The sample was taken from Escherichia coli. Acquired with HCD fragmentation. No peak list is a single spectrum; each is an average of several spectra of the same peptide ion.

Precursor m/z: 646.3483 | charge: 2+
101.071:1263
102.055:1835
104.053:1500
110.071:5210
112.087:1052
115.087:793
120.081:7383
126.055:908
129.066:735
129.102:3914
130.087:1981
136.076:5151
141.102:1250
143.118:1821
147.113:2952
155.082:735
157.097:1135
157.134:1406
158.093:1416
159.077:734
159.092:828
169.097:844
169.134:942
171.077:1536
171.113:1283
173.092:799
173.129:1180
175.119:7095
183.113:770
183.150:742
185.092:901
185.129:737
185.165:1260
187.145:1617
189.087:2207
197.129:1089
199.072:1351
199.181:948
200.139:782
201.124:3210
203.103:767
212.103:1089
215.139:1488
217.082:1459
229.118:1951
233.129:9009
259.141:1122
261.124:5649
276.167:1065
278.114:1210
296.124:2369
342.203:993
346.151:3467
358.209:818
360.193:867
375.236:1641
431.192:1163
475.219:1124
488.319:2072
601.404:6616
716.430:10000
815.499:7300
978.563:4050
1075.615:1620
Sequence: ESPYVN[+0.9840]LIVTR
Confidence: high, 99%
Alternative assignments: n/a
Molecular formula: C58H94N14O19
Calculated monoisotopic mass: 1290.6820 Da
Explained intensity: 61%
Species: Escherichia coli
Residues the ladder does not order: E1-S2
Assigned peaks: y1 at 175.119 | y2 at 276.167 | y3 at 375.236 | y4 at 488.319 | y5 at 601.404 | y6 at 716.430 | y7 at 815.499 | y8 at 978.563 | y9 at 1075.615 | b2 at 217.082 | y1-NH3 at 158.093 | y2-NH3 at 259.141 | y3-NH3 at 358.209 | b2-H2O at 199.072 | b3-H2O at 296.124 | a1 at 102.055 | a2 at 189.087 | int SP-CO at 157.097 | int VT-CO at 173.129 | int VT-H2O at 183.113 | int SP at 185.092 | int VT at 201.124 | int N[+0.9840]L at 229.118 | int PY-CO at 233.129 | int PY at 261.124 | int N[+0.9840]LI at 342.203 | int PYV at 360.193 | int PYVN[+0.9840] at 475.219 | imm. R-NH3 at 112.087 | imm. Y at 136.076